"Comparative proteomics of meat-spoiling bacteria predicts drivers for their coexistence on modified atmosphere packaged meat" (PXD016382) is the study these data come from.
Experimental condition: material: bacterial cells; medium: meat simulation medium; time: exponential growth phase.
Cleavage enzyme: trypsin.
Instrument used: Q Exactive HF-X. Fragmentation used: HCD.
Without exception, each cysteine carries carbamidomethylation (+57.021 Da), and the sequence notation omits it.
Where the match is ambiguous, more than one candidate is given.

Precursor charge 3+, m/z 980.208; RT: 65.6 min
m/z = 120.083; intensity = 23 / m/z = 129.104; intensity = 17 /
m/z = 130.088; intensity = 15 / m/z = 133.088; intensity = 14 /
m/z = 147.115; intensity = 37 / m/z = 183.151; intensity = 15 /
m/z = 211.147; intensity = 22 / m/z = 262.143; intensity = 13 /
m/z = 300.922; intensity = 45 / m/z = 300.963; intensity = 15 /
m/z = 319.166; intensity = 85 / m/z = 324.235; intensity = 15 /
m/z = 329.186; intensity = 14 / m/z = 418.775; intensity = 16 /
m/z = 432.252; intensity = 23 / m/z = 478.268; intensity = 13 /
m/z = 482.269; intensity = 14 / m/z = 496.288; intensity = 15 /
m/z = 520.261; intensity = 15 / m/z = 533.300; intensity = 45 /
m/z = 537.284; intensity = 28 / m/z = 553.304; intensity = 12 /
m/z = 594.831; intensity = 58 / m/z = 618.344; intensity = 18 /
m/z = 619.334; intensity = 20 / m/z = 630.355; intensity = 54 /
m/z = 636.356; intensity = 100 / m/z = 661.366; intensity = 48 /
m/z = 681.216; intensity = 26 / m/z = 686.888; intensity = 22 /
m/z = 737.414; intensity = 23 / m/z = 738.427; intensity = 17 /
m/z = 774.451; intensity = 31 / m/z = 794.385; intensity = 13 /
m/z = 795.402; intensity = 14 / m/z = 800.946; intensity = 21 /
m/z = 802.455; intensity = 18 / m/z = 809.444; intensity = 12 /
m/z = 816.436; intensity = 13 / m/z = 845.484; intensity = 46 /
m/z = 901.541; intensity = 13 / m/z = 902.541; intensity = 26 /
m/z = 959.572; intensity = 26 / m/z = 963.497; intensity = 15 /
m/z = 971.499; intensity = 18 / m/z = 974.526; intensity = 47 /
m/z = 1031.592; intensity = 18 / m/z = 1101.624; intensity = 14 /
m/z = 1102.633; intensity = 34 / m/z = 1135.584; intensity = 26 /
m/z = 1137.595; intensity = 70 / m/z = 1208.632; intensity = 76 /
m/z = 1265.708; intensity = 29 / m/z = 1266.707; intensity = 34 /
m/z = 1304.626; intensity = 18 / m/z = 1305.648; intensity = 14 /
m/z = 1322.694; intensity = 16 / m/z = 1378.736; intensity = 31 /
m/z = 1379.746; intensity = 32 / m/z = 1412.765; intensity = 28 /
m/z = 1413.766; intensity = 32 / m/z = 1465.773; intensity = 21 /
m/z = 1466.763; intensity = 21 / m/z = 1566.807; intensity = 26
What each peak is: y(1) +K (147.115), y(2) +D (262.143), y(3) +G (319.166), y(4) +I (432.252), y(5) +T (533.300), y(7) +LQ (774.451), y(8) +A (845.484), y(9) +E (974.526), y(10) +Y (1137.595), y(11) +A (1208.632), y(12)^2+ +L (661.366), y(13) +G (1378.736), y(14) +S (1465.773), y(15) +T (1566.807), b(5) (537.284), b(6) +V (636.356), b(9) +PII (959.572), b(12)^2+ +GDG (594.831), b(13)^2+ +A (630.355), b(14)^2+ +L (686.888), b(15)^2+ +T (737.414), b(17)^2+ +SG (809.444), y(1)-18 (129.104), y(1)-17 (130.088), b(5)-17 (520.261), b(6)-18 (618.344), b(6)-17 (619.334), internal PI-28 (183.151), internal PI (211.147), internal PII (324.235), internal SGLA (329.186), internal PIIGDG (553.304), y(13) isotope (1379.746)
Call: QSHAIVPIIGDGALTSGLAYEALQTIGDK (very strong)
Modifications: none
Monoisotopic mass: 2937.5448 Da
Intensity explained: 64%
Backbone bonds with an ion: 19 of 28
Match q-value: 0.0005
Protein match: 1-deoxy-D-xylulose-5-phosphate synthase (dxs, A0A2X0QWQ0)
Position in protein: 135-163
Species: Brochothrix thermosphacta